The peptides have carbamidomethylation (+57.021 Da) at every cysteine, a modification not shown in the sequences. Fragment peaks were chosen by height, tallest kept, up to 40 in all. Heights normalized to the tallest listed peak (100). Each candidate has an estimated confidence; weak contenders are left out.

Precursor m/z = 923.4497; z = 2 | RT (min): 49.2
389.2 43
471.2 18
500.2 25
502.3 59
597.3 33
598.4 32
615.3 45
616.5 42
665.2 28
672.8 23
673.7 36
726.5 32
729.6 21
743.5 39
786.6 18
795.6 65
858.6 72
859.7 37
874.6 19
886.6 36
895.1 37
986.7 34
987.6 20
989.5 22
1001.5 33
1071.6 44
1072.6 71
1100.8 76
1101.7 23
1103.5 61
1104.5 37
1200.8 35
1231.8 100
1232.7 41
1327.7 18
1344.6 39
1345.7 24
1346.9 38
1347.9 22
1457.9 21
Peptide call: (+27.99)-VENEDMNKDQILLEK
Assignment confidence: strong, 85%
Alternatives: other - very weak, 15%
Modifications: formylation on the N-terminus | Monoisotopic mass: 1844.8826 Da | Explained intensity: 68% | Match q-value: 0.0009 | Neutral mass: 1844.885 Da | Stretches of unproven order: V1-E2, N3-E4, Q10-I11, L13-K15
Fragment matches:
* 1231.8 = y10
* 1100.8 = y9
* 858.6 = y7
* 795.6 = y13^2
* 1103.5 = b9
* 502.3 = y4
* 615.3 = b5
* 389.2 = y3
* 1232.7 = y10 iso1
* 1344.6 = b11
* 743.5 = y6
* 1346.9 = y11
* 859.7 = y7 iso1
* 1104.5 = b9 iso1
* 986.7 = y8
* 597.3 = b5-H2O
* 665.2 = y11-H2O^2
* 500.2 = b4
* 1345.7 = b11 iso1
* 1101.7 = y9 iso1
* 1347.9 = y11 iso1
* 1457.9 = b12 or y12-H2O
* 729.6 = b12^2 or y12-H2O^2
* 987.6 = y8 iso1
* 786.6 = y13-H2O^2
* 1327.7 = b11-NH3

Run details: The sample was prepared from Rattus norvegicus. The sample: material: brain membranes; extract: affinity purified protein complexes, in-gel tryptic digest. The digesting enzyme was trypsin. MS used: LTQ Orbitrap Elite. Fragments were measured at unit resolution, so match them within 0.5 m/z.